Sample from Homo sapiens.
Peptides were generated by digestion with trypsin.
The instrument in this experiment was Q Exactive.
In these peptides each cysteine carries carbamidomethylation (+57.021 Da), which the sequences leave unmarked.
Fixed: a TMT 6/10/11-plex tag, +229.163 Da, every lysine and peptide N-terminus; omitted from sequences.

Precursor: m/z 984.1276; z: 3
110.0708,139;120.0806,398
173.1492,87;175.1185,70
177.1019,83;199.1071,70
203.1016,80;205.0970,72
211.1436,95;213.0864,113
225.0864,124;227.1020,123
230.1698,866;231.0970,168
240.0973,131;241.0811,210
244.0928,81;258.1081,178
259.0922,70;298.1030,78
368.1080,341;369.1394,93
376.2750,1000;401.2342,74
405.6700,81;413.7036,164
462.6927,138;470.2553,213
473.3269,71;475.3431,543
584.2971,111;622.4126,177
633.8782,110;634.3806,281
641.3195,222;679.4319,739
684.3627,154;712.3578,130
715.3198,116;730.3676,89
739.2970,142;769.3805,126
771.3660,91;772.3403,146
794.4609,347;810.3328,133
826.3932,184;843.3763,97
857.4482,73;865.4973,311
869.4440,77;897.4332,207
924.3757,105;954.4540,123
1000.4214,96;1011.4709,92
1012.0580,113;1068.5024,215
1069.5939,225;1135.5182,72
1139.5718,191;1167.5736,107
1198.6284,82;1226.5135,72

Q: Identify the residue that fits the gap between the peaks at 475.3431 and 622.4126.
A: Gap 147.0695: phenylalanine (F), residue mass 147.0684.

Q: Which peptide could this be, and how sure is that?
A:
1. GGGS[Phospho]GGGAGGAGGGVTEEQEGFADGFVK - very high, 99%

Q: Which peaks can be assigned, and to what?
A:
ion	m/z
y1	376.2750
y2	475.3431
y3	622.4126
y4	679.4319
y5	794.4609
y6	865.4973
y8	1069.5939
y9	1198.6284
b3	401.2342
b7	739.2970
b8	810.3328
b10	924.3757
b4-98	470.2553
b6-98	584.2971
b7-98	641.3195
b8-98	712.3578
b9-98	769.3805
b10-98	826.3932
b11-98	897.4332
b12-98	954.4540
b13-98	1011.4709
b14-98	1068.5024
b15-98	1167.5736
int GF-28	177.1019
int TE-28	203.1016
int GF	205.0970
int TE-18	213.0864
int TE	231.0970
int EQ-18	240.0973
int EE-18	241.0811
int ADG	244.0928
int EQ	258.1081
int EE	259.0922
Imm-F	120.0806
whole tag	230.1698